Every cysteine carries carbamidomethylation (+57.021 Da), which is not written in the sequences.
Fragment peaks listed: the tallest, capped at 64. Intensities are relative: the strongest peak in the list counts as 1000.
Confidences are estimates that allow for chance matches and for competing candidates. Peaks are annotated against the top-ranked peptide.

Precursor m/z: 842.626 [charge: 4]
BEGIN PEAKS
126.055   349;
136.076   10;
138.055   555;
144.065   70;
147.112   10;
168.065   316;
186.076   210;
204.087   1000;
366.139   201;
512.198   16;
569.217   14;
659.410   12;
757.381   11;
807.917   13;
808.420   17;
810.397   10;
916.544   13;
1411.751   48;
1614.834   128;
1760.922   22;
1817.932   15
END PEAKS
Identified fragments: 204.087 [HexNAc oxonium]; 138.055 [HexNAc fragment oxonium]; 168.065 [HexNAc-2H2O oxonium]; 186.076 [HexNAc-H2O oxonium]; 366.139 [HexHexNAc oxonium]; 1614.834 [Y1]; 144.065 [HexNAc fragment oxonium]; 1411.751 [Y0]; 1760.922 [Y1+Fuc]; 808.420 [Y1^2 M+1]; 512.198 [HexHexNAcFuc oxonium]; 1817.932 [Y2]; 807.917 [Y1^2]; 916.544 [y9]; 659.410 [y6]; 147.112 [y1]; 136.076 [imm. Y]
Proposed sequence: AFYNGSLTAQIVK, glycosylated (about 1956 Da of glycan, composition uncertain)
Estimated confidence: 90%
Neutral mass: 3366.475 Da

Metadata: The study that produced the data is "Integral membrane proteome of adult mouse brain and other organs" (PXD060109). The biological source of the sample is Mus musculus. Experimental condition: genotype: wild type; material: kidney; extract: integral membrane fraction (carbonate-extracted); time: adult. Proteolysis: trypsin.